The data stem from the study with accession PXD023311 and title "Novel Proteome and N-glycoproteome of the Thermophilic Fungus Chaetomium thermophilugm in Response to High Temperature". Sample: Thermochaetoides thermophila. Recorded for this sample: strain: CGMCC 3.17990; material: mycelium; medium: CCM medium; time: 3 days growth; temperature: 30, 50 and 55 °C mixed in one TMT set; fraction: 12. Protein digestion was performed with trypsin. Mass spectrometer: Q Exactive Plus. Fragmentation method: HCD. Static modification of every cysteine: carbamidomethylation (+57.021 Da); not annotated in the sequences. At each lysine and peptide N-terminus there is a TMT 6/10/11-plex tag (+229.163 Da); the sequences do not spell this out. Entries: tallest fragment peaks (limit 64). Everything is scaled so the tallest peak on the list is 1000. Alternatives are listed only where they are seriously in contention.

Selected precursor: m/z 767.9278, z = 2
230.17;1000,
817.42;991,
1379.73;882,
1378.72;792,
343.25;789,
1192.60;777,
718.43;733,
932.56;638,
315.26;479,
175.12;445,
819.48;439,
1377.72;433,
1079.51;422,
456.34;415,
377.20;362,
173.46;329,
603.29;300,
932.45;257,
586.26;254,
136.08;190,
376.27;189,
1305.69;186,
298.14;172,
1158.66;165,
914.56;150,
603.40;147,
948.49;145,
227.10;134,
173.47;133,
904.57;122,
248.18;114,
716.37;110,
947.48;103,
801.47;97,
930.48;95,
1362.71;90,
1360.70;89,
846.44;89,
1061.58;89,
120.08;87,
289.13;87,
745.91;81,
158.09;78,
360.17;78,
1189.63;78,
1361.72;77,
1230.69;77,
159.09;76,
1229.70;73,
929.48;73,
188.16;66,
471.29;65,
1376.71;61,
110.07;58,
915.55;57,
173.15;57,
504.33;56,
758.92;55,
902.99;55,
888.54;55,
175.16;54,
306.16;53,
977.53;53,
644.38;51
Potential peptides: {"ILFDTLPEAMR": "99%"}
Modified residues: only the fixed ones
Molecular formula: C67[13C]4H116N15[15N]O19S
Calculated mass: 1533.8428 Da
Mass error: -1.1 ppm
Intensity explained: 66%
Protein's organism: Chaetomium thermophilum
Order not shown by the fragments: P7-E8
Explained peaks: 230.17 [whole tag], 817.42 [y7+], 343.25 [b1+], 1192.60 [y10+], 718.43 [b4+], 932.56 [b6+], 315.26 [a1+], 175.12 [y1+], 819.48 [b5+], 1079.51 [y9+], 456.34 [b2+], 377.20 [y3+], 603.29 [y5+], 932.45 [y8+], 586.26 [y5-NH3+], 298.14 [internal PEA], 1158.66 [b8+], 914.56 [b6-H2O+], 603.40 [b3+], 227.10 [internal PE], 904.57 [a6+], 716.37 [y6+], 801.47 [b5-H2O+], 120.08 [F immonium], 289.13 [y2-NH3+], 158.09 [y1-NH3+], 360.17 [y3-NH3+], 1229.70 [b9+], 758.92 [parent-H2O++], 306.16 [y2+]